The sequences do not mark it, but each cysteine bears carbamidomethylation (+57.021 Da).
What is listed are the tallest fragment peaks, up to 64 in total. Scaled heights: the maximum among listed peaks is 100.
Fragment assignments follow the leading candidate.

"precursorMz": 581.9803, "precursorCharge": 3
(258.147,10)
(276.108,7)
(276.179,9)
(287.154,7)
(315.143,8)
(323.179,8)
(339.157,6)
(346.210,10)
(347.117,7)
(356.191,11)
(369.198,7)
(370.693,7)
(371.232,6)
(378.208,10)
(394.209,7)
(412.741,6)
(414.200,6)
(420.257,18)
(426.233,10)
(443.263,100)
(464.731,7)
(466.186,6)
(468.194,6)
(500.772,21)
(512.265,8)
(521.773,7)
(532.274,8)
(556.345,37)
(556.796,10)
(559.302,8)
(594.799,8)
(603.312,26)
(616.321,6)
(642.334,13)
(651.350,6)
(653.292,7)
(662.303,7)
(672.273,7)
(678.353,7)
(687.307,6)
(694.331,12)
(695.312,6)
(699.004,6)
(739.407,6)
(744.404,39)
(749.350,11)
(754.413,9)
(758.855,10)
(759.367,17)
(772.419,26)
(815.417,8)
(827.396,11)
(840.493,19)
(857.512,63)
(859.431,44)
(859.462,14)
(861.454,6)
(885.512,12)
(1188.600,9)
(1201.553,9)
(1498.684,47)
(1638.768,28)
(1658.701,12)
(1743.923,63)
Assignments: y3 +AQK = 346.210 | y4 +P = 443.263 | b3 +KLE = 371.232 | b5 +KG = 556.345 | b11 = 1188.600 | b11++ = 594.799 | b12++ +I = 651.350 | y2-NH3 = 258.147 | y4-NH3 = 426.233 | y10-NH3++ = 521.773 | y13-H2O++ = 678.353 | b7-NH3 = 739.407 | b12-H2O++ = 642.334
Candidate: KLEKGEAIDGM[+15.9949]IPAQK
Certainty: probable
Modified residues: oxidation on M11
Elemental formula: C75H130N20O25S
Calculated monoisotopic mass: 1742.9237 Da
Mass error: -2.6 ppm
Share of listed intensity explained: 24%
Cleavages seen: 5 of 15
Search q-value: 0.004
Precursor neutral mass: 1742.919 Da
Order taken from the database: K1-E3, K4-G5, E6-M11, A14-K16

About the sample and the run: Digest: trypsin. The peptides were measured on timsTOF Pro.